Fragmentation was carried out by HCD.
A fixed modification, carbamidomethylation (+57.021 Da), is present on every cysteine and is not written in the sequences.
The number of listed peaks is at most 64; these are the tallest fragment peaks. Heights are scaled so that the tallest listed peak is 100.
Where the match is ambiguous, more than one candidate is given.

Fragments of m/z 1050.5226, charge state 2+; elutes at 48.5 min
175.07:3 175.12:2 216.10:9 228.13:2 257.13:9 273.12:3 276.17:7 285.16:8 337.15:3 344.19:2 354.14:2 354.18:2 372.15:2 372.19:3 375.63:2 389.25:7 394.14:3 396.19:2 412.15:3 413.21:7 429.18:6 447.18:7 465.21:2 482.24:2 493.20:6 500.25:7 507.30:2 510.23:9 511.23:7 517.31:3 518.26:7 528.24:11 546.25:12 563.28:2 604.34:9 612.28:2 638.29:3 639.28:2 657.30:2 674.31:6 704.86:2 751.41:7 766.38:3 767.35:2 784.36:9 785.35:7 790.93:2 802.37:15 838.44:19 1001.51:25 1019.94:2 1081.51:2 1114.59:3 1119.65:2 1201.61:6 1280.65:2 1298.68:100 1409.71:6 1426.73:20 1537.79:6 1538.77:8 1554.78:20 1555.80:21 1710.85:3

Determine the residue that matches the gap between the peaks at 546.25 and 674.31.
Here the gap is 128.06, a match for glutamine (Q) with its residue mass of 128.06.

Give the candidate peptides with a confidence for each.
SSSQGVQQPSIYSFSQITR (99%)

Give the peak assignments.
  175.12 y1
  276.17 y2
  389.25 y3
  517.31 y4
  604.34 y5
  751.41 y6
  838.44 y7
  1001.51 y8
  1114.59 y9
  1201.61 y10
  1298.68 y11
  1426.73 y12
  1554.78 y13
  175.07 b2
  447.18 b5
  546.25 b6
  674.31 b7
  802.37 b8
  1280.65 y11-H2O
  1409.71 y12-NH3
  704.86 y12-H2O²⁺
  372.15 b4-H2O
  429.18 b5-H2O
  528.24 b6-H2O
  784.36 b8-H2O
  785.35 b8-NH3
  518.26 a6
  216.10 int SQ
  228.13 int VQ
  257.13 int QQ
  273.12 int SQG
  285.16 int QGV
  354.18 int QQP
  372.19 int SQGV
  413.21 int QGVQ
  1555.80 y13 13C